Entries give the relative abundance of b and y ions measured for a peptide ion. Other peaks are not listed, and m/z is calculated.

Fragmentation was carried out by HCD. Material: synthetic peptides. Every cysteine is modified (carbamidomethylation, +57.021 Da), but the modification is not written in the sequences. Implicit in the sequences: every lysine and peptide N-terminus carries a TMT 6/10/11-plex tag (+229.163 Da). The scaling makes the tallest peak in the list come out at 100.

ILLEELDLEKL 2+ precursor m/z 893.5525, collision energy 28
343.254 (100) = b1
456.338 (94) = b2
489.360 (23) = y2
569.422 (20) = b3
618.402 (10) = y3
698.465 (15) = b4
731.486 (29) = y4
827.508 (15) = b5
828.005 (52) = b10++
846.513 (15) = y5
940.592 (7) = b6
959.597 (12) = y6
1055.619 (22) = b7
1088.640 (8) = y7
1217.683 (12) = y8
1297.745 (8) = b9
1330.767 (10) = y9
1443.851 (10) = y10

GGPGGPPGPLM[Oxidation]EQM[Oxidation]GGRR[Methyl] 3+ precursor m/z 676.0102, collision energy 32
189.135 (11) = y1
230.143 (5) = y4++
287.192 (9) = b1
344.213 (16) = b2
367.690 (21) = y6++
432.211 (5) = y7++
459.279 (3) = y4
498.287 (9) = b4
555.309 (100) = b5
606.314 (4) = y5
652.362 (9) = b6
736.361 (6) = y13++
806.436 (38) = b8
841.909 (6) = y16++
863.415 (3) = y7
919.448 (7) = b17++
1016.573 (8) = b10
1292.651 (4) = b12

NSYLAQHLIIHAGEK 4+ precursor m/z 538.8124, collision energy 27
281.674 (5) = y3++
317.192 (18) = y4++
376.276 (40) = y1
385.722 (27) = y5++
416.254 (38) = y9+++
431.245 (10) = b2
442.264 (9) = y6++
458.940 (8) = y10+++
482.619 (17) = y11+++
498.806 (30) = y7++
505.318 (23) = y2
507.291 (100) = b11+++
520.314 (16) = y12+++
522.277 (42) = b7++
530.970 (54) = b12+++
549.977 (16) = b13+++
555.348 (58) = y8++
562.340 (95) = y3
578.819 (46) = b8++
592.991 (14) = b14+++
594.308 (38) = b3
623.877 (76) = y9++
633.377 (63) = y4
635.361 (48) = b9++
687.906 (23) = y10++
691.903 (76) = b10++
707.393 (37) = b4
723.425 (30) = y11++
760.433 (18) = b11++
770.436 (13) = y5
778.430 (28) = b5
779.967 (5) = y12++
906.488 (18) = b6

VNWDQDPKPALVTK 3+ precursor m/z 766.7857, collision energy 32
329.239 (6) = b1
376.276 (3) = y1
443.282 (4) = b2
477.323 (6) = y2
576.392 (4) = y3
607.915 (2) = y7++
629.361 (2) = b3
656.442 (100) = y8++
689.476 (3) = y4
721.396 (13) = b8++
744.388 (11) = b4
760.513 (1) = y5
777.985 (4) = y10++
805.441 (2) = b10++
857.566 (24) = y6
861.983 (2) = b11++
872.446 (2) = b5
911.517 (2) = b12++
928.538 (1) = y12++
985.559 (3) = y13++
987.473 (50) = b6
1311.876 (1) = y8

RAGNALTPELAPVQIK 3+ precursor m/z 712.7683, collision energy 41
314.690 (7) = b4++
350.209 (20) = b5++
376.276 (94) = y1
386.271 (7) = b1
406.751 (27) = b6++
457.274 (41) = b7++
489.360 (60) = y2
505.801 (8) = b8++
514.330 (1) = b3
570.322 (100) = b9++
617.418 (65) = y3
626.864 (16) = b10++
628.373 (7) = b4
662.383 (10) = b11++
699.410 (15) = b5
716.487 (24) = y4
812.494 (16) = b6
813.540 (77) = y5
884.577 (13) = y6
913.542 (25) = b7
997.661 (4) = y7
1139.637 (37) = b9
1223.756 (2) = y9
1252.721 (7) = b10
1323.758 (7) = b11

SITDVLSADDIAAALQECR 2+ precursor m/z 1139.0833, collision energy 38
175.119 (11) = y1
317.202 (37) = b1
335.150 (23) = y2
430.286 (22) = b2
464.192 (4) = y3
531.334 (11) = b3
592.251 (5) = y4
646.361 (100) = b4
705.335 (5) = y5
745.429 (35) = b5
776.372 (6) = y6
847.409 (7) = y7
858.513 (24) = b6
918.446 (8) = y8
945.545 (7) = b7
1016.583 (3) = b8
1031.530 (33) = y9
1131.609 (6) = b9
1146.557 (22) = y10
1246.636 (13) = b10
1261.584 (5) = y11
1332.621 (6) = y12
1359.720 (3) = b11
1419.653 (13) = y13
1430.758 (2) = b12
1501.795 (2) = b13
1532.737 (9) = y14
1572.832 (1) = b14
1631.806 (8) = y15
1746.833 (1) = y16

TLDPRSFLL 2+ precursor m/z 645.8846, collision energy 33
331.218 (2) = b1
444.302 (1) = b2
559.329 (100) = b3
580.337 (1) = b8++
732.440 (71) = y6

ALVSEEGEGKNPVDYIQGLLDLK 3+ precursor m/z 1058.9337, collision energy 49
301.207 (100) = b1
376.276 (25) = y1
414.291 (80) = b2
489.360 (38) = y2
513.360 (33) = b3
600.392 (16) = b4
604.387 (9) = y3
717.471 (4) = y4
729.434 (13) = b5
729.914 (4) = b10++
786.935 (4) = b11++
858.477 (10) = b6
887.576 (3) = y6
915.498 (6) = b7
942.509 (4) = b14++
1044.541 (5) = b8
1101.562 (4) = b9

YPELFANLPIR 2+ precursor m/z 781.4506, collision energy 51
175.119 (100) = y1
288.203 (6) = y2
385.256 (38) = y3
393.234 (98) = b1
490.286 (7) = b2
498.340 (12) = y4
612.383 (4) = y5
619.329 (100) = b3
683.420 (6) = y6
732.413 (56) = b4
830.488 (5) = y7
879.481 (16) = b5
943.572 (6) = y8
950.518 (4) = b6
1064.561 (3) = b7
1072.615 (1) = y9
1169.668 (3) = y10

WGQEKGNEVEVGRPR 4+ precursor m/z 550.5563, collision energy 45
175.119 (100) = y1
214.640 (2) = y3++
243.151 (8) = y4++
272.172 (57) = y2
292.685 (48) = y5++
357.206 (10) = y6++
406.741 (16) = y7++
473.271 (37) = b2
485.294 (20) = y4
528.283 (4) = y9++
544.319 (28) = b5++
556.794 (3) = y10++
572.829 (28) = b6++
584.363 (25) = y5
595.325 (8) = y14+++
601.330 (49) = b3
629.851 (54) = b7++
643.351 (4) = b13+++
694.372 (41) = b8++
713.405 (25) = y6
730.372 (34) = b4
735.423 (5) = y11++
743.906 (5) = b9++
808.428 (8) = b10++
812.474 (13) = y7
892.484 (6) = y14++
941.516 (9) = y8
1055.559 (4) = y9
1112.581 (8) = y10

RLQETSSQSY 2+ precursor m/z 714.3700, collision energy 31
182.081 (20) = y1
269.113 (27) = y2
386.271 (7) = b1
397.172 (4) = y3
429.256 (7) = b5++
472.772 (8) = b6++
499.355 (3) = b2
516.288 (19) = b7++
580.317 (100) = b8++
623.833 (79) = b9++
627.414 (6) = b3
672.284 (2) = y6
756.457 (12) = b4
857.504 (5) = b5
944.536 (12) = b6
1031.568 (24) = b7
1159.627 (33) = b8
1246.659 (6) = b9

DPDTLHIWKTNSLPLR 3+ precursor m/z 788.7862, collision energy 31
175.119 (62) = y1
345.197 (100) = b1
385.256 (25) = y3
454.737 (50) = b6++
557.277 (50) = b3
658.325 (12) = b4
672.404 (25) = y9++
728.945 (25) = y10++
771.409 (50) = b5
782.948 (12) = b9++
797.475 (25) = y11++
800.462 (25) = y7
904.541 (38) = y13++
908.468 (25) = b6
990.551 (12) = b13++
1010.581 (88) = y15++
1095.620 (12) = b15++
1343.800 (12) = y9

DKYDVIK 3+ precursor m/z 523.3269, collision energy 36
345.197 (13) = b1
351.731 (7) = b2++
352.231 (2) = y4++
376.276 (21) = y1
433.263 (4) = b3++
433.763 (2) = y5++
489.360 (14) = y2
490.776 (100) = b4++
540.310 (13) = b5++
588.428 (33) = y3
596.853 (9) = b6++
612.392 (17) = y6++
703.455 (5) = y4
866.518 (4) = y5
980.545 (4) = b4
1079.614 (2) = b5
1192.698 (2) = b6